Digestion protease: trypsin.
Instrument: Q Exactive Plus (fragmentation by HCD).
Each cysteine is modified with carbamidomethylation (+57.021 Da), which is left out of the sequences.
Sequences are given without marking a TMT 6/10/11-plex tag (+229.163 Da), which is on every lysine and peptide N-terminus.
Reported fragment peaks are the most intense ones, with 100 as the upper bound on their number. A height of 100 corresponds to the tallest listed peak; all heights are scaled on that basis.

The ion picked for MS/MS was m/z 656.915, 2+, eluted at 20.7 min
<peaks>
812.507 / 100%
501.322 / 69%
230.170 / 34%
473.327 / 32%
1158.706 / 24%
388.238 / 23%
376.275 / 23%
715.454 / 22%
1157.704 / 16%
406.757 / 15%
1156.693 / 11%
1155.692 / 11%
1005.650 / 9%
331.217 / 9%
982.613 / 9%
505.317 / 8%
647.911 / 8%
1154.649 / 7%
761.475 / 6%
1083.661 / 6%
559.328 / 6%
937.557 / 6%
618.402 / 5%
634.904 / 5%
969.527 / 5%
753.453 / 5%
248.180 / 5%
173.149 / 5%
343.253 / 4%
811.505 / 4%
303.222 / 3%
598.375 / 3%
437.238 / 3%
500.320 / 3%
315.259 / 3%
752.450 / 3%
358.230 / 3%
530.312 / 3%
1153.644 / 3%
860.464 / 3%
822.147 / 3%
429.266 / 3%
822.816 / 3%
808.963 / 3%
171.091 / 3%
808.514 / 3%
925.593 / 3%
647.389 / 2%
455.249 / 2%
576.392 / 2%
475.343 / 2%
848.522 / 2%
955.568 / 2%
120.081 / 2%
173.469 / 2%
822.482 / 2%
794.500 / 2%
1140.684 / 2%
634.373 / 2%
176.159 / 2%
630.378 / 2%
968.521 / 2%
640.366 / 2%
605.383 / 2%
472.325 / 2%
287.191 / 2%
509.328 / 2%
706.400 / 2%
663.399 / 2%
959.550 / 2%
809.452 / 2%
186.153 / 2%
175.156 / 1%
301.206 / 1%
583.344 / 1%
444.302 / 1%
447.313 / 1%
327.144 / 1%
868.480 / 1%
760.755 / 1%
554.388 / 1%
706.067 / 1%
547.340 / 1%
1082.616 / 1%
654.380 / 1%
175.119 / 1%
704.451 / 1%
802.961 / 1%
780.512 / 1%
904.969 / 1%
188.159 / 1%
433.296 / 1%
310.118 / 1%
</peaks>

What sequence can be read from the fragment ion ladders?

Neutral mass 1311.815 Da (precursor m/z 656.915, 2+).

The y series is read from the C-terminus and starts from water plus a proton (19.018):
y1 376.275: +357.257 = K(+229.16)
y2 505.317: +129.042 = E
y3 618.402: +113.085 = L/I
y4 715.454: +97.052 = P
y5 812.507: +97.053 = P
y6 925.593: +113.086 = L/I
y7 982.613: +57.020 = G
The whole peptide (MH+) lies 330.21 above the last y ion, matching T with the terminal +229.16

b ladder, starting at 1.007 for a proton, read from the N-terminus:
b1 331.217: +330.210 = T with the terminal +229.16
b2 388.238: +57.021 = G
b3 501.322: +113.084 = L/I
b4 598.375: +97.053 = P
b6 808.514: +210.139 = a gap that may be L/I + P (this step gives no order)
b7 937.557: +129.043 = E
Step from the final b ion to the whole peptide (MH+ - H2O): 357.26 = K(+229.16)

Match = TGLPPLEK, mass (calc.) = 1311.817 Da. Note that the steps do not separate L from I.

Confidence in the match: near certain
Explained peaks: 230.17 -> cleaved tag, 303.22 -> a1, 331.22 -> b1, 358.23 -> y4++, 376.28 -> y1, 388.24 -> b2, 406.76 -> y5++, 437.24 -> PPLE internal, 473.33 -> a3, 501.32 -> b3, 505.32 -> y2, 598.38 -> b4, 618.40 -> y3, 647.91 -> prec-H2O++, 715.45 -> y4, 780.51 -> a6, 794.50 -> y5-H2O, 808.51 -> b6, 812.51 -> y5, 925.59 -> y6, 937.56 -> b7, 982.61 -> y7
Likely interfering peptide: ITDFGTAK, 2+, precursor 655.89. Ions: 444.30 -> b2, 447.31 -> y2, 559.33 -> b3, 605.38 -> y4, 706.40 -> b4, 752.45 -> y5, 968.52 -> y7